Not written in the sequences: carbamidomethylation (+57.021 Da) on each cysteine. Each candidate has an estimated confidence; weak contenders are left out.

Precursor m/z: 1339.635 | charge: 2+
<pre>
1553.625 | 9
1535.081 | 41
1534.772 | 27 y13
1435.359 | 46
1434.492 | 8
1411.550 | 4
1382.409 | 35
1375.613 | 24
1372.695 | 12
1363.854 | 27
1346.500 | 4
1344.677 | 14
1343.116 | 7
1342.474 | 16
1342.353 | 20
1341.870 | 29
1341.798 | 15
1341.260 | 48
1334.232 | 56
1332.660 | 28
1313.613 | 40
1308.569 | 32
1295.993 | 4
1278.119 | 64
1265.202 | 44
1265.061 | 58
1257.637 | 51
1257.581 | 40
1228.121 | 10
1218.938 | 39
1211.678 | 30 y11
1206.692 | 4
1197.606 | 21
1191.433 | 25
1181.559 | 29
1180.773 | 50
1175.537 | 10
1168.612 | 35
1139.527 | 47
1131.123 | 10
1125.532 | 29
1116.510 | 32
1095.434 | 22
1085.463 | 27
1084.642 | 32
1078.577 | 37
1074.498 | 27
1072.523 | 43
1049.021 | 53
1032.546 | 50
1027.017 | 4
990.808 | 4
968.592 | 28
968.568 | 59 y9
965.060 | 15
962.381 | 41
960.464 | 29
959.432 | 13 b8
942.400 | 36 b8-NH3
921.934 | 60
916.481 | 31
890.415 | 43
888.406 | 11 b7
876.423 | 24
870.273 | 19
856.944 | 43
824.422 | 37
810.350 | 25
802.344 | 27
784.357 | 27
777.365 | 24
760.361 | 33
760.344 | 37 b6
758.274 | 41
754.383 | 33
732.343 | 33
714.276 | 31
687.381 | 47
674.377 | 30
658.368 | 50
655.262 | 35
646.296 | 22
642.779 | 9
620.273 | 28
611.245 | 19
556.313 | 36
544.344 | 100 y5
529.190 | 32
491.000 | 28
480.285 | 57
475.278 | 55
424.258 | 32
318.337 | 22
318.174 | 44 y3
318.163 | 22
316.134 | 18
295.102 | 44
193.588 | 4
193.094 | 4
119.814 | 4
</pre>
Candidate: NWMSQLQANAYCENPDIVLIGNK
ID confidence: very likely, 90%
Molecular formula: C116H180N32O37S2
Calculated monoisotopic mass: 2677.2629 Da
Share of listed intensity explained: 12%
Bonds covered: 8 of 22
Source protein: Ras-related protein Rab-27B (RAB27B, O00194)
Position in protein: 112-134
Organism: Homo sapiens
Precursor neutral mass: 2677.255 Da
Order not fixed by the main ion series: N1-L6, N9-A10, Y11-C12, E13-N14, P15-V18, G21-K23

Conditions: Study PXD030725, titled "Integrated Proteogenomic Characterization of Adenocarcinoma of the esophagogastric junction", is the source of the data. Sample source (organism): Homo sapiens. The sample: material: esophagogastric junction tissue. Proteins were subjected to digestion with trypsin. Acquisition instrument: autoflex.